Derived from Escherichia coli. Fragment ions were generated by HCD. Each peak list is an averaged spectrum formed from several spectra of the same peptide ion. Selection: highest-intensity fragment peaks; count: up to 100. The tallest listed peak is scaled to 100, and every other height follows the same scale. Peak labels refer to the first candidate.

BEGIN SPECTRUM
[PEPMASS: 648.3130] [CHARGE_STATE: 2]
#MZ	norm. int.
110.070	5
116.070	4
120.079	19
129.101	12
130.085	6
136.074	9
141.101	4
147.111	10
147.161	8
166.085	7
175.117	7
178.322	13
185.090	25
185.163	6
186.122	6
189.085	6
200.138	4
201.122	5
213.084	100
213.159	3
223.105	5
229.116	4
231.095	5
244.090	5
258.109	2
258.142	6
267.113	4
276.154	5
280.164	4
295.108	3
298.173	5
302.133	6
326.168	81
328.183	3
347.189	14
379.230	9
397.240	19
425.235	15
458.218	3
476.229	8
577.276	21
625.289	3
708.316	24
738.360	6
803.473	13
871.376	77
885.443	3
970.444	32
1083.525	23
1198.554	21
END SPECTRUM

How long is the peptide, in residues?
Residue count: 11.

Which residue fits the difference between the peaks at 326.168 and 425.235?
A gap of 99.067 fits valine (V), residue mass 99.068.

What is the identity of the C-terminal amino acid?
Lysine [K].

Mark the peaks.
  147.111 y1
  276.154 y2
  347.189 y3
  476.229 y4
  577.276 y5
  708.316 y6
  871.376 y7
  970.444 y8
  1083.525 y9
  1198.554 y10
  213.084 b2
  326.168 b3
  425.235 b4
  129.101 y1-H2O
  130.085 y1-NH3
  258.142 y2-H2O
  458.218 y4-H2O
  185.090 a2
  298.173 a3
  397.240 a4
  185.163 internal LV-CO
  201.122 internal DL-CO
  213.159 internal LV
  229.116 internal DL
  231.095 internal TE
  267.113 internal YM-CO
  295.108 internal YM
  302.133 internal TEA
  328.183 internal DLV
  136.074 Imm-Y

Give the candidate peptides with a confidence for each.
{"PDLVYMTEAEK": 0.99}

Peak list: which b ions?
b2, b3 and b4.

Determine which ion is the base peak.
mz=213.084; ion=b2; description=the first 2 residues (PD), charge 1+